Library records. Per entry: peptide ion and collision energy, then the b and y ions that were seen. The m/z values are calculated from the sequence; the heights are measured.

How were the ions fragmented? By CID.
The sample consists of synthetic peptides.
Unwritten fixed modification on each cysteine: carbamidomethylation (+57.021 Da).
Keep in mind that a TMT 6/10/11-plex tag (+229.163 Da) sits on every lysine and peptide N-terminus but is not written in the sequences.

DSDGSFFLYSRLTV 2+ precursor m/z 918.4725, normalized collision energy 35
345.197 (0.140) b1
432.229 (0.020) b2
488.319 (0.010) y4
547.256 (0.330) b3
573.321 (0.010) y9^2
575.351 (0.020) y5
604.278 (0.020) b4
691.310 (0.030) b5
702.862 (0.040) y12^2
738.414 (0.070) y6
746.378 (0.020) y13^2
752.867 (0.180) b11^2
809.409 (0.100) b12^2
838.378 (0.160) b6
851.499 (0.090) y7
859.933 (1.000) b13^2
985.446 (0.120) b7
998.567 (0.040) y8
1098.531 (0.110) b8
1145.635 (0.040) y9
1232.667 (0.020) y10
1261.594 (0.050) b9
1289.689 (0.380) y11
1348.626 (0.010) b10
1404.716 (0.020) y12
1491.748 (0.110) y13

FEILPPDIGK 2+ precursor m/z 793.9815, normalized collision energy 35
376.276 (0.030) y1
377.239 (0.060) b1
428.260 (0.020) y6^2
433.297 (0.060) y2
506.281 (0.250) b2
546.381 (0.330) y3
619.365 (0.390) b3
661.408 (0.070) y4
732.449 (0.860) b4
758.461 (0.080) y5
829.502 (0.030) b5
855.514 (1.000) y6
968.598 (0.170) y7
1041.582 (0.150) b7
1081.682 (0.070) y8
1154.666 (0.020) b8
1210.724 (0.040) y9
1211.687 (0.040) b9

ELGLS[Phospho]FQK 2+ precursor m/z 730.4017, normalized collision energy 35
359.213 (0.350) b1
376.276 (0.760) y1
409.704 (0.020) y4^2
466.246 (0.030) y5^2
472.297 (0.430) b2
504.334 (0.230) y2
529.318 (0.210) b3
551.299 (0.050) y7^2
642.402 (0.400) b4
651.403 (1.000) y3
809.401 (0.060) b5
818.401 (0.190) y4
931.485 (0.060) y5
956.469 (0.020) b6
988.507 (0.160) y6
1084.528 (0.250) b7
1101.591 (0.190) y7

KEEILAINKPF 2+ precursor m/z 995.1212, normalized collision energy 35
536.344 (0.020) b5^2
571.863 (0.040) b6^2
587.428 (0.120) b1
620.397 (0.050) y3
628.405 (0.030) b7^2
685.426 (0.030) b8^2
716.471 (0.140) b2
734.440 (0.270) y4
845.513 (0.200) b3
847.524 (0.210) y5
864.055 (1.000) b9^2
912.582 (0.390) b10^2
918.561 (0.190) y6
958.597 (0.160) b4
1031.645 (0.090) y7
1071.681 (0.230) b5
1142.719 (0.270) b6
1144.729 (0.110) y8
1255.803 (0.220) b7
1273.772 (0.070) y9
1369.846 (0.160) b8
1402.814 (0.090) y10

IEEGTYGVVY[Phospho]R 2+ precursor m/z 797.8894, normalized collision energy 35
343.254 (0.520) b1
418.149 (0.210) y2
418.689 (0.020) y6^2
472.297 (0.780) b2
497.723 (0.090) y8^2
517.217 (0.290) y3
562.245 (0.020) y9^2
601.339 (0.970) b3
616.285 (0.120) y4
626.766 (0.200) y10^2
658.361 (0.240) b4
673.307 (0.550) y5
759.409 (0.580) b5
836.370 (0.390) y6
922.472 (0.360) b6
937.418 (0.220) y7
979.493 (0.580) b7
994.439 (1.000) y8
1078.562 (0.820) b8
1123.482 (0.250) y9
1177.630 (0.520) b9
1252.525 (0.230) y10
1420.660 (0.380) b10